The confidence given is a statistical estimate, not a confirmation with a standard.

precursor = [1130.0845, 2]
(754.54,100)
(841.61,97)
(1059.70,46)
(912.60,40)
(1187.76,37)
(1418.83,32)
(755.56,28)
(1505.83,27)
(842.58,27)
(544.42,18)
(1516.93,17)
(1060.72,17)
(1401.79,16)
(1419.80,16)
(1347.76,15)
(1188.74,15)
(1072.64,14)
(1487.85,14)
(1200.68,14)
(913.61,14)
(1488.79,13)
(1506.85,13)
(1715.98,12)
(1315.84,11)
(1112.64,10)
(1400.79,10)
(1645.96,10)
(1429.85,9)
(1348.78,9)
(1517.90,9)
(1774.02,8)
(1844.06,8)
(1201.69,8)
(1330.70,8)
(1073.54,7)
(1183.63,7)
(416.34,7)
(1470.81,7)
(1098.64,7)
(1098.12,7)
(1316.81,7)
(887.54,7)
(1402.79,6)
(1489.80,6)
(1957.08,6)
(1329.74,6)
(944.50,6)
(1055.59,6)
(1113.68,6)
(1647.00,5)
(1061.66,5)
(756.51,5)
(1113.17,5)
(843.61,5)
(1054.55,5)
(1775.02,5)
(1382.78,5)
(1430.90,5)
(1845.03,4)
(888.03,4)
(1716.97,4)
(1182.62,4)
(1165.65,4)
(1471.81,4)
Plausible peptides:
#1 LSTAIQESNQGAFASPIQLQR [confident]
Precursor mass error: -4.9 ppm | Intensity explained: 91% | Backbone bonds with an ion: 13 of 20 | Stretches of unproven order: L1-I5, G11-A12, P16-I17, Q20-R21
Fragment ions:
(754.54,100) = y6
(841.61,97) = y7
(1059.70,46) = y9
(912.60,40) = y8
(1187.76,37) = y11
(1418.83,32) = b14
(755.56,28) = y6 M+1
(1505.83,27) = b15
(842.58,27) = y7 M+1
(544.42,18) = y4
(1516.93,17) = y14
(1060.72,17) = y9 M+1
(1401.79,16) = b14-NH3
(1419.80,16) = b14 M+1
(1347.76,15) = b13
(1188.74,15) = y11 M+1
(1072.64,14) = b10
(1487.85,14) = b15-H2O
(1200.68,14) = b12
(913.61,14) = y8 M+1
(1488.79,13) = n/a
(1506.85,13) = b15 M+1
(1715.98,12) = b17
(1315.84,11) = y12
(1112.64,10) = b11-NH3
(1400.79,10) = b14-H2O
(1645.96,10) = y15
(1429.85,9) = y13
(1348.78,9) = b13 M+1
(1517.90,9) = y14 M+1
(1774.02,8) = y16
(1844.06,8) = b18
(1201.69,8) = b12 M+1
(1330.70,8) = b13-NH3
(1073.54,7) = b10 M+1
(1183.63,7) = b12-NH3
(416.34,7) = y3
(1470.81,7) = n/a
(1098.64,7) = n/a
(1098.12,7) = n/a
(1316.81,7) = y12 M+1
(887.54,7) = y16 2+
(1402.79,6) = b14-NH3 M+1
(1489.80,6) = n/a
(1957.08,6) = b19
(1329.74,6) = b13-H2O
(944.50,6) = b9
(1055.59,6) = b10-NH3
(1113.68,6) = n/a
(1647.00,5) = y15 M+1
(1061.66,5) = n/a
(756.51,5) = n/a
(1113.17,5) = n/a
(843.61,5) = n/a
(1054.55,5) = b10-H2O
(1775.02,5) = y16 M+1
(1382.78,5) = n/a
(1430.90,5) = y13 M+1
(1845.03,4) = b18 M+1
(888.03,4) = n/a
(1716.97,4) = b17 M+1
(1182.62,4) = b12-H2O
(1165.65,4) = n/a
(1471.81,4) = n/a

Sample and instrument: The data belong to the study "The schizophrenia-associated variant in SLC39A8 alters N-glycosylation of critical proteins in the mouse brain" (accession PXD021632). Experimental condition: organism: Mus musculus; material: cerebral cortex; time: adult; extract: N-glycopeptides (HILIC and multi-lectin enrichment, PNGase F deglycosylated); fraction: 8. Proteolysis: trypsin. Spectra from Orbitrap Fusion Lumos, fragmentation method CID. Expect fragment mass errors of up to 0.5 m/z.